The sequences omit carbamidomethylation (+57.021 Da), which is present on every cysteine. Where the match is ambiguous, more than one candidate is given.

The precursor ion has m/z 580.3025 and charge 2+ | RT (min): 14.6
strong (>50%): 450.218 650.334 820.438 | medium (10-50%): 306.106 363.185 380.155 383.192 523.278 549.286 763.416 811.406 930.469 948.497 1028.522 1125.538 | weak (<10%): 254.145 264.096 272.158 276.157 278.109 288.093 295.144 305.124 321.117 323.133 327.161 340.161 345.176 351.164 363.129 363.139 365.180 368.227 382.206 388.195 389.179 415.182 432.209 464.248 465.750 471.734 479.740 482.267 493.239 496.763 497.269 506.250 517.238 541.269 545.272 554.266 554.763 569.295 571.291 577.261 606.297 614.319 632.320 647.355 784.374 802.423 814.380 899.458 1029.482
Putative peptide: NPQGITVSSEK
ID confidence: very high
Formula: C48H82N14O19 | Share of listed intensity explained: 63% | Backbone bonds with an ion: 9 of 10 | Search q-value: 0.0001 | Neutral mass: 1158.590 Da | Residues whose order the peaks leave open: E10-K11
Interpreted peaks: 272.16 [internal GIT]; 276.16 [y2+]; 323.13 [b3-NH3+]; 340.16 [b3+]; 345.18 [y3-H2O+]; 363.19 [y3+]; 380.16 [b4-NH3+]; 432.21 [y4-H2O+]; 450.22 [y4+]; 465.75 [y9-H2O++]; 493.24 [b5-NH3+]; 497.27 [internal PQGIT]; 523.28 [y10++]; 549.29 [y5+]; 571.29 [prec-H2O++]; 632.32 [y6-H2O+]; 650.33 [y6+]; 763.42 [y7+]; 802.42 [y8-H2O+]; 820.44 [y8+]; 948.50 [y9+]; 1028.52 [y10-NH3+]

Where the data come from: Proteins were cut into peptides with trypsin. Instrument | timsTOF Pro.